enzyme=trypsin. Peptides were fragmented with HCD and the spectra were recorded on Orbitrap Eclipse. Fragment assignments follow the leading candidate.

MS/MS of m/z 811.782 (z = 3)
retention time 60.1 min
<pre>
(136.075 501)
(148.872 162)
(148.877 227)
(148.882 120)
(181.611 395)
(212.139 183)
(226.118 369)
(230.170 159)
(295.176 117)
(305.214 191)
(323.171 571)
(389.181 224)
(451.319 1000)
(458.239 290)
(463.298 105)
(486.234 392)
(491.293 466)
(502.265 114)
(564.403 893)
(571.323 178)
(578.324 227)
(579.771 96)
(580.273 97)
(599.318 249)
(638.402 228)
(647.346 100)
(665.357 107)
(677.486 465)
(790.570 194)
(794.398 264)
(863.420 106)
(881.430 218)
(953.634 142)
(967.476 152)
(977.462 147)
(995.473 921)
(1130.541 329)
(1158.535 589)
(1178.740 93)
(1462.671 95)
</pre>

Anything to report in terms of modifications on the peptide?
Yes, a TMTpro tag on the N-terminus and a TMTpro tag on K15.

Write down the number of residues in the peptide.
Length: 15 residues.

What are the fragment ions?
451.319 y1, 564.403 y2, 677.486 y3, 790.570 y4, 953.634 y5, 1178.740 y7, 638.402 y8^2, 491.293 b1, 578.324 b2, 665.357 b3, 794.398 b4, 881.430 b5, 995.473 b6, 1158.535 b7, 647.346 b3-18, 863.420 b5-18, 977.462 b6-18, 463.298 a1, 967.476 a6, 1130.541 a7, 226.118 int. PQ, 323.171 int. PPQ, 389.181 int. PQY, 486.234 int. YPPQ, 502.265 int. PQYL, 599.318 int. PPQYL, 136.075 Y immonium, 305.214 cleaved tag

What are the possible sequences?
(+304.21)-WSSESNYPPQYLILK(+304.21) 99%

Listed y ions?
y1, y2, y3, y4, y5, y7 and y8.

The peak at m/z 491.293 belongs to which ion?
The ion observed at m/z 491.293 is b1. It represents the first residue (W), charge 1+.

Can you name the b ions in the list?
b1, b2, b3, b4, b5, b6 and b7.